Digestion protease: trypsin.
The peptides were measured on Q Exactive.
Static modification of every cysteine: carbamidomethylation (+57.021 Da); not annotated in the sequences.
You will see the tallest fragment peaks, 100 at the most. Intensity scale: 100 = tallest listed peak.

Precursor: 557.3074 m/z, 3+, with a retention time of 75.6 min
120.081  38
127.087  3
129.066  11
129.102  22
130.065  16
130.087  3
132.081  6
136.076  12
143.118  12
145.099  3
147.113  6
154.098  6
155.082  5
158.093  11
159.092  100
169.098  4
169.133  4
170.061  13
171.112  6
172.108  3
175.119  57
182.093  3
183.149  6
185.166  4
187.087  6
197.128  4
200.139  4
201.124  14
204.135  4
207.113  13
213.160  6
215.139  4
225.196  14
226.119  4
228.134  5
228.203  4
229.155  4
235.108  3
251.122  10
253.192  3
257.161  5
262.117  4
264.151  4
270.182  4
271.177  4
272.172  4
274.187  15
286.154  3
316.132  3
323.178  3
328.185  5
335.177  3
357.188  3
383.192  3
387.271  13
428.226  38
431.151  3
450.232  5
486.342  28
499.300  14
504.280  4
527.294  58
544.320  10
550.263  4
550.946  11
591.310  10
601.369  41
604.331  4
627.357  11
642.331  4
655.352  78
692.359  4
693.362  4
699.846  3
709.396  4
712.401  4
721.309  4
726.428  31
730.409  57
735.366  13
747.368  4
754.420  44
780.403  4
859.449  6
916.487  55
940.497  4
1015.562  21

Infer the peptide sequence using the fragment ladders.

With m/z 557.3074 and charge 3+, the precursor has a neutral mass of 1668.900 Da.

Start at 19.018 (water plus a proton) and follow the y series from the C-terminus:
y1 175.119: +156.101 = R
y2 274.187: +99.068 = V
y3 387.271: +113.084 = L/I
y4 486.342: +99.071 = V
y5 601.369: +115.027 = D
y6 730.409: +129.040 = E
y7 916.487: +186.078 = W
y8 1015.562: +99.075 = V
Last y ion to whole peptide (MH+): 654.35 = a gap, left open

The b ladder begins at 1.007 (a proton) and is read from the N-terminus:
b 357.188: +356.181 = a gap, left open
b 428.226: +71.038 = A
b 527.294: +99.068 = V
b 655.352: +128.058 = Q
b 754.420: +99.068 = V
b 940.497: +186.077 = W

That gives <356.181>AVQVWEDVLVR; these steps do not settle the rest. I and L are not distinguished.

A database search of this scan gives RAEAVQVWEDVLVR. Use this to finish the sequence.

356.181: RAE, 356.181 by calculation
Whole peptide: calculated 1668.895 Da, measured 1668.900.

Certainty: confident
Annotated peaks:
* 143.118 = internal-AV-CO
* 158.093 = y1-NH3
* 159.092 = Imm-W
* 171.112 = internal-AV
* 175.119 = y1
* 185.166 = internal-VL-CO
* 200.139 = internal-VQ-CO
* 213.160 = internal-VL
* 228.134 = internal-VQ
* 257.161 = y2-NH3
* 264.151 = b5^2+
* 274.187 = y2
* 286.154 = internal-VW
* 316.132 = internal-WE
* 328.185 = b6^2+
* 357.188 = b3
* 387.271 = y3
* 428.226 = b4
* 450.232 = y7-NH3^2+
* 486.342 = y4
* 499.300 = a5
* 527.294 = b5
* 601.369 = y5
* 627.357 = a6
* 642.331 = b11^2+
* 655.352 = b6
* 712.401 = y6-H2O
* 726.428 = a7
* 730.409 = y6
* 754.420 = b7
* 916.487 = y7
* 940.497 = b8
* 1015.562 = y8